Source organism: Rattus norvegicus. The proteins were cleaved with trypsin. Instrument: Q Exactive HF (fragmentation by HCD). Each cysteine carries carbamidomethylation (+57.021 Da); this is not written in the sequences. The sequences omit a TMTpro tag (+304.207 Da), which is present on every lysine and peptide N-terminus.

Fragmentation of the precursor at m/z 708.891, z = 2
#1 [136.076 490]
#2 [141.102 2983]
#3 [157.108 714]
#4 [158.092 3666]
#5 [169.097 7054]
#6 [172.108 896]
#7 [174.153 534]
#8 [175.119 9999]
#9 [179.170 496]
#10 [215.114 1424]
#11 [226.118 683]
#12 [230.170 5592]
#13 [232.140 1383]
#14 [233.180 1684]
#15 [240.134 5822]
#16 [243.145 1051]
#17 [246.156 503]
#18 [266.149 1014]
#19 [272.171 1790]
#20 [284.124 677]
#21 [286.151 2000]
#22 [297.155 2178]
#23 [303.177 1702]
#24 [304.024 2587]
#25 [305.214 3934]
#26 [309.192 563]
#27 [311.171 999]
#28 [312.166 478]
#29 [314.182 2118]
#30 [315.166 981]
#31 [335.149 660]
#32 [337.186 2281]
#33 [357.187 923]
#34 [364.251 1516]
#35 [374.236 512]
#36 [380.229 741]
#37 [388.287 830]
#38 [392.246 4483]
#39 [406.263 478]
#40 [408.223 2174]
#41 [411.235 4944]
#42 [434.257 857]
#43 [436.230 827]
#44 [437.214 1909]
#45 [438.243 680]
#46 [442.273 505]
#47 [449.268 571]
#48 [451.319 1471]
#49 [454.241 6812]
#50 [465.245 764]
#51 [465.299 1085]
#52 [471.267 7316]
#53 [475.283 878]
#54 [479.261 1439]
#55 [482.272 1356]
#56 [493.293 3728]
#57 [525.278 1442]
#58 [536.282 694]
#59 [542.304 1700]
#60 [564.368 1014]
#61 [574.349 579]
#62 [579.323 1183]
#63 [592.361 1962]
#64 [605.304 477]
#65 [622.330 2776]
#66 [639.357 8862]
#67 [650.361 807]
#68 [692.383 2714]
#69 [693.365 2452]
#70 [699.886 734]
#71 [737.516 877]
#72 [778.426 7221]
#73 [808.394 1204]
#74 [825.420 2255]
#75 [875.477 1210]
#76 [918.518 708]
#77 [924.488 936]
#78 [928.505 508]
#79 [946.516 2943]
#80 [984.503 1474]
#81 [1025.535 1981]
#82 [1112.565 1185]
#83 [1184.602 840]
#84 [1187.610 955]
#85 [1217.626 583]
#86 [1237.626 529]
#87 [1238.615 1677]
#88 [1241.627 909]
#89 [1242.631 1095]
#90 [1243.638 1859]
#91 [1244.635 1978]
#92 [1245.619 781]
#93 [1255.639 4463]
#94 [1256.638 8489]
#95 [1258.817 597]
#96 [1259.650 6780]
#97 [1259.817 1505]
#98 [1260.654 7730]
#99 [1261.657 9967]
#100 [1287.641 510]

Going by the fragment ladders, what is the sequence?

The precursor, m/z 708.891 with charge state 2+, has neutral mass 1415.767 Da.

With water plus a proton (19.018) as the starting point, the y ladder from the C-terminus reads:
y1 175.119: +156.101 = R
y2 232.140: +57.021 = G
y3 303.177: +71.037 = A
y5 471.267: +168.090 = a gap that could be A + P
y6 542.304: +71.037 = A
y7 639.357: +97.053 = P
y 825.420: +186.063 = a gap that could be W, or A + D, or E + G
y 924.488: +99.068 = V
y 1025.535: +101.047 = T
What is left from the last y ion to MH+: 391.24 = S with the terminal +304.21

Here is the b series, read from the N-terminus and starting from a proton (1.007):
b1 392.246: +391.239 = S with the terminal +304.21
b2 493.293: +101.047 = T
b3 592.361: +99.068 = V
b 778.426: +186.065 = a gap that could be W, or A + D, or E + G
b 875.477: +97.051 = P
b 946.516: +71.039 = A

The steps fix STV(186.065 Da)PA(168.090 Da)AGR, where a mass stands for residues that they leave open.

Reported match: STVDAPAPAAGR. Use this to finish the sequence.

186.065 = DA (calculated 186.064)
168.090 = PA (calculated 168.090)
Whole peptide: calculated 1415.769 Da, measured 1415.767.

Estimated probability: 99%
Explained peaks: 157.108 [y(1)-H2O+], 158.092 [y(1)-NH3+], 175.119 [y(1)+], 215.114 [y(2)-NH3+], 232.140 [y(2)+], 240.134 [APA internal], 266.149 [PAP internal], 284.124 [DAP internal], 286.151 [y(3)-NH3+], 297.155 [PAAG internal], 303.177 [y(3)+], 305.214 [intact tag], 311.171 [APAA internal], 337.186 [APAP internal], 357.187 [y(4)-NH3+], 364.251 [a(1)+], 392.246 [b(1)+], 408.223 [PAPAA internal], 454.241 [y(5)-NH3+], 465.245 [PAPAAG internal], 465.299 [a(2)+], 471.267 [y(5)+], 475.283 [b(2)-H2O+], 493.293 [b(2)+], 525.278 [y(6)-NH3+], 542.304 [y(6)+], 564.368 [a(3)+], 574.349 [b(3)-H2O+], 592.361 [b(3)+], 622.330 [y(7)-NH3+], 639.357 [y(7)+], 693.365 [y(8)-NH3+], 699.886 [prec-H2O++], 778.426 [b(5)+], 808.394 [y(9)-NH3+], 825.420 [y(9)+], 875.477 [b(6)+], 918.518 [a(7)+], 924.488 [y(10)+], 928.505 [b(7)-H2O+], 946.516 [b(7)+], 1025.535 [y(11)+]